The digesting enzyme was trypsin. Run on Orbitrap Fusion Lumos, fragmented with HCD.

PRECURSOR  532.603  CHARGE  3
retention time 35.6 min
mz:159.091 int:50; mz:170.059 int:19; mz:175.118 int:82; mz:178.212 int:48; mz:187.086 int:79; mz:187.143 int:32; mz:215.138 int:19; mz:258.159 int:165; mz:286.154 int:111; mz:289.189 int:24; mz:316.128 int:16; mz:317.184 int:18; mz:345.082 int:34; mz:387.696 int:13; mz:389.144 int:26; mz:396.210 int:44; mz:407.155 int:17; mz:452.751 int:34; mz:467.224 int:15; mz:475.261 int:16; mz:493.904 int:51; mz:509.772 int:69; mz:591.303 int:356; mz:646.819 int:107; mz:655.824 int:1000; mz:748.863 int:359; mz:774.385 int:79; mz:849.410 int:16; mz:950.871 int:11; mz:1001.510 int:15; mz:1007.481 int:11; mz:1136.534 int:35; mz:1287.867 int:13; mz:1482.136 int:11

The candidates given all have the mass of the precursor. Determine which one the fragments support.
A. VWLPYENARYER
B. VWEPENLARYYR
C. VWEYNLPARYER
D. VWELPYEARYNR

C
Ion matches (b and y): 6 for A, 5 for B, 10 for C and 5 for D.

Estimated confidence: 99%
Ions assigned: immonium W 159.091 | y1+ 175.118 | a2+ 258.159 | b2+ 286.154 | internal WE 316.128 | y6-NH3++ 387.696 | internal EYN-H2O 389.144 | y6++ 396.210 | internal EYN 407.155 | y7++ 452.751 | y3+ 467.224 | y8++ 509.772 | y9++ 591.303 | b10++ 646.819 | y10++ 655.824 | y11++ 748.863 | y6-NH3+ 774.385 | y8-NH3+ 1001.510